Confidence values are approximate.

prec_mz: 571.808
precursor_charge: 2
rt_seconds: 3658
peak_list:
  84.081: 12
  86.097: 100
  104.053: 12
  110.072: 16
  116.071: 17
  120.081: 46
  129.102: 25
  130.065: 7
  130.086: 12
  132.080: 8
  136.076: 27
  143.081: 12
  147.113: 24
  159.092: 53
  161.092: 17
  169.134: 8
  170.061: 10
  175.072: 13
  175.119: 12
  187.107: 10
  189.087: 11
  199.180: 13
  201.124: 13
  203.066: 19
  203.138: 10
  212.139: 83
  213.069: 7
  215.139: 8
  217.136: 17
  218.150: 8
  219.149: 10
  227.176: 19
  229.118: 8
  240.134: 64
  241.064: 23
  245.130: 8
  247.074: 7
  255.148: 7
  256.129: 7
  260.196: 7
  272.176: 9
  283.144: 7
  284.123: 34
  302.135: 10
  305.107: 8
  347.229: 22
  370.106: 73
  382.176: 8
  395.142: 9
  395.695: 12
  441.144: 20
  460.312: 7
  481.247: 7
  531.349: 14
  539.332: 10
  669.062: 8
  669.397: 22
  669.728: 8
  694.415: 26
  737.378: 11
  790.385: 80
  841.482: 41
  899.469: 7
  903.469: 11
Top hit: DSVFYAISLK
Est. probability: 99%
Modifications: none
Elemental formula: C54H83N11O16
Calculated mass: 1141.6019 Da
Share of listed intensity explained: 36%
Backbone bonds with an ion: 8 of 9
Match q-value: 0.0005
From protein: Putative alpha-L-fucosidase (PSYICH_LOCUS1157, A0A9P0CKU7)
Position in protein: 375-384
Protein's organism: Psylliodes chrysocephalus
Stretches of unproven order: D1-S2
Fragment annotation:
- 147.113: y1
- 260.196: y2
- 347.229: y3
- 460.312: y4
- 531.349: y5
- 694.415: y6
- 841.482: y7
- 203.066: b2
- 302.135: b3
- 129.102: y1-H2O
- 130.086: y1-NH3
- 284.123: b3-H2O
- 175.072: a2
- 382.176: internal FYA
- 481.247: internal VFYA
- 84.081: immonium K-NH3
- 86.097: immonium L/I
- 120.081: immonium F
- 136.076: immonium Y

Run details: The material is from Psylliodes chrysocephalus. Conditions of this sample: material: whole body, adult females (pool of 4). The proteins underwent trypsin digestion. Precursors were fragmented using HCD; instrument: Q Exactive.